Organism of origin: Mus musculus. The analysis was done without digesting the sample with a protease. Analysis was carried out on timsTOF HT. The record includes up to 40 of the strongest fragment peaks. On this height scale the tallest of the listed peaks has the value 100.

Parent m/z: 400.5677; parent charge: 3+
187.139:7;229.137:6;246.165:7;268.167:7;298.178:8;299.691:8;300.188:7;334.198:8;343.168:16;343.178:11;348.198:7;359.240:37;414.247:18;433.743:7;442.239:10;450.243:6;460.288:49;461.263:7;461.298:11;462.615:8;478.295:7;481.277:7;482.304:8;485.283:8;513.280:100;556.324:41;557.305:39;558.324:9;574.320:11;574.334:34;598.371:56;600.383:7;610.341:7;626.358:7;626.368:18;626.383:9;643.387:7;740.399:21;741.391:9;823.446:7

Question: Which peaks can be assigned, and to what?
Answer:
ion	m/z
b5	513.280
a6	598.371
y4	460.288
y5-H2O	556.324
y5-NH3	557.305
y3	359.240
y5	574.334
b7	740.399
a4	414.247
b3	343.168
b4	442.239
a5	485.283
b6	626.358
b8-H2O	823.446

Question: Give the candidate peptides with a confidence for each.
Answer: GERVALNTLAR (secure)

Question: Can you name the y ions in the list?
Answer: y3, y4 and y5.

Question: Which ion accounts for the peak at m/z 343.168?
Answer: mz=343.168; ion=b3; description=the first 3 residues (GER), charge 1+

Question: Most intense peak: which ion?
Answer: The signal at m/z 513.280 is annotated b5: the first 5 residues (GERVA), charge 1+.

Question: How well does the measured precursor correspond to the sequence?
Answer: The theoretical value, m/z 400.5667, yields a relative error of +2.5 ppm.